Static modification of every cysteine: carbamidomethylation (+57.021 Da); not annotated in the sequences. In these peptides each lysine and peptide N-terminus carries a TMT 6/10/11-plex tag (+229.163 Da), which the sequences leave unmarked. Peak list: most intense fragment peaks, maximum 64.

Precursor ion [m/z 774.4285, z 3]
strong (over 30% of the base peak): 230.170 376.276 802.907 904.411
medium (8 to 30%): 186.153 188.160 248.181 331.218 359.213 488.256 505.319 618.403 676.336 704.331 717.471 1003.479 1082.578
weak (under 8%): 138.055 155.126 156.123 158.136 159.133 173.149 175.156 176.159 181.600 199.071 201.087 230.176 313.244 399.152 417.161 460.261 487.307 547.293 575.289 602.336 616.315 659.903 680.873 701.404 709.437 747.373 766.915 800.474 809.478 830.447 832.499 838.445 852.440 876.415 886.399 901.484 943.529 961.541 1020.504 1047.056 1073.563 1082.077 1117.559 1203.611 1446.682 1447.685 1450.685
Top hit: EESEAEVKEDVIEK (confidence 0.99)
PTMs: only the fixed ones
Elemental formula: C92[13C]12H172N19[15N]3O36
Error: +0.8 ppm
Explained intensity: 74%
Stretches of unproven order: A5-E6
Assignments: 201.087 = internal EA | 230.170 = intact tag | 331.218 = a1 | 359.213 = b1 | 376.276 = y1 | 417.161 = internal ESEA | 460.261 = a2 | 487.307 = y2-H2O | 488.256 = b2 | 505.319 = y2 | 547.293 = a3 | 575.289 = b3 | 602.336 = internal KED | 618.403 = y3 | 659.903 = y7^2 | 676.336 = a4 | 680.873 = b8^2 | 701.404 = internal VKED | 704.331 = b4 | 709.437 = y8^2 | 717.471 = y4 | 800.474 = y10-H2O^2 | 802.907 = b10^2 | 809.478 = y10^2 | 832.499 = y5 | 852.440 = b11^2 | 876.415 = a6 | 886.399 = b6-H2O | 904.411 = b6 | 943.529 = y6-H2O | 961.541 = y6 | 1003.479 = b7

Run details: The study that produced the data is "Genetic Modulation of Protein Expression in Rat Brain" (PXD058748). The origin of the sample is Rattus norvegicus. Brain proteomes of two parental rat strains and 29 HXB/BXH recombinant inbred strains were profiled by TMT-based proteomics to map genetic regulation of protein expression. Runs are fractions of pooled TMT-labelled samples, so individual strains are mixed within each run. Conditions of this sample: material: whole brain. The digesting enzyme was trypsin. Instrument: Orbitrap Fusion; fragmentation: HCD.